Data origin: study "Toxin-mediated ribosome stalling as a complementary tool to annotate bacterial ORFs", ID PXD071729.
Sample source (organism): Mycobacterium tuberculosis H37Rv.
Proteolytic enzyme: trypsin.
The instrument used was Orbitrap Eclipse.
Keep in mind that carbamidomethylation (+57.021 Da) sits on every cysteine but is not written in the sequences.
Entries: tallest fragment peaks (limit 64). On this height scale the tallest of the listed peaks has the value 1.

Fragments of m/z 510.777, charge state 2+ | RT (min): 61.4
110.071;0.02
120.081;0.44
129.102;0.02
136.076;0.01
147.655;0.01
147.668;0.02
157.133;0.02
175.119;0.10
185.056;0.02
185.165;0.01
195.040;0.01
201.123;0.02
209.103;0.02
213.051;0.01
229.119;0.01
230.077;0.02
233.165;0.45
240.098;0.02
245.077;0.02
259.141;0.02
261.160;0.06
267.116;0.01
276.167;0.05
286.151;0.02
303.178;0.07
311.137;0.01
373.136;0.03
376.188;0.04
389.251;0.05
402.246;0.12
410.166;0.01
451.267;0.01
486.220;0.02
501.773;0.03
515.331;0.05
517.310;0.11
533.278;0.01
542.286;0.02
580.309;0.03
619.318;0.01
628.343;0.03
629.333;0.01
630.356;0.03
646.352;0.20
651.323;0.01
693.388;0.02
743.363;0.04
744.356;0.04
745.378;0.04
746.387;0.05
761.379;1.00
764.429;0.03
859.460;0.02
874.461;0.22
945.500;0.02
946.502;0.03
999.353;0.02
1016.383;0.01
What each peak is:
y1	175.119
y3	451.267
y4	580.309
y5	693.388
y6	764.429
b2-NH3	240.098
b3-NH3	311.137
prec-H2O²⁺	501.773
imm. Y	136.076
Hits: {"QQALEYLR": "90%"}
PTMs: none | Chemical formula: C45H73N13O14 | Monoisotopic mass: 1019.5400 Da | Matched intensity: 7% | Measured neutral mass: 1019.539 Da | Order not shown by the fragments: Y6-L7
Likely also present: DNM[+15.9949]AHSLDDLVQR/3 at m/z 510.57, with b2 230.077, y2 303.178, y3 402.246, y4 515.331, y5 630.356, y6 745.378, y8 945.500